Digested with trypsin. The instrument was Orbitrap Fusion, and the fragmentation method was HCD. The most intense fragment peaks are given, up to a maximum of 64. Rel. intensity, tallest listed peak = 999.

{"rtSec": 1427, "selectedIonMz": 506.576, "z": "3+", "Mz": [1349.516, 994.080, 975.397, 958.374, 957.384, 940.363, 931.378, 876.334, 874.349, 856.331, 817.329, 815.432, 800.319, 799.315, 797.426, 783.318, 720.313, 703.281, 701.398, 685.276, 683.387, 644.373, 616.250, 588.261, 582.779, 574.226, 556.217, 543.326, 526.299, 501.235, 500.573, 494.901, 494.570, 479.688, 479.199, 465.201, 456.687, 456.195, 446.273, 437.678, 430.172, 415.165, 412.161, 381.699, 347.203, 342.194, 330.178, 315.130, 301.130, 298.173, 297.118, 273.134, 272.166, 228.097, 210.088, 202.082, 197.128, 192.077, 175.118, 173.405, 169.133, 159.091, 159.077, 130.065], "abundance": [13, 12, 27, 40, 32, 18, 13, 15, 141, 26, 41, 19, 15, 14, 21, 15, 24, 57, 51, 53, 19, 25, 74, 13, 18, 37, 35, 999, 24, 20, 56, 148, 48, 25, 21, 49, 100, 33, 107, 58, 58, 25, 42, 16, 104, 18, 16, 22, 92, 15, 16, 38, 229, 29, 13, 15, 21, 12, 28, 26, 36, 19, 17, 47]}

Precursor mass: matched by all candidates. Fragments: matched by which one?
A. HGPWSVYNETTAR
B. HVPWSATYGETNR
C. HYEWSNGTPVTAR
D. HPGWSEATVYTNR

Answer: C, HYEWSNGTPVTAR. Counting the matched b and y ions gives 2 for A, 1 for B, 16 for C and 1 for D.

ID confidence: confident, 99%
Marked peaks:
- 159.077: GT internal
- 159.091: Imm-W
- 169.133: PV-CO internal
- 175.118: y1
- 197.128: PV internal
- 202.082: SN internal
- 272.166: y5++
- 273.134: a2
- 301.130: b2
- 330.178: y3-NH3
- 342.194: y7-H2O++
- 347.203: y3
- 412.161: b3-H2O
- 430.172: b3
- 437.678: b7++
- 446.273: y4
- 479.199: b8-H2O++
- 479.688: b8-NH3++
- 500.573: prec-H2O+++
- 526.299: y5-NH3
- 543.326: y5
- 588.261: a4
- 616.250: b4
- 644.373: y6
- 683.387: y7-H2O
- 685.276: b5-H2O
- 701.398: y7
- 703.281: b5
- 797.426: y8-H2O
- 799.315: b6-H2O
- 800.319: b6-H2O isotope
- 815.432: y8
- 817.329: b6
- 856.331: b7-H2O
- 874.349: b7
- 957.384: b8-H2O
- 958.374: b8-NH3
- 975.397: b8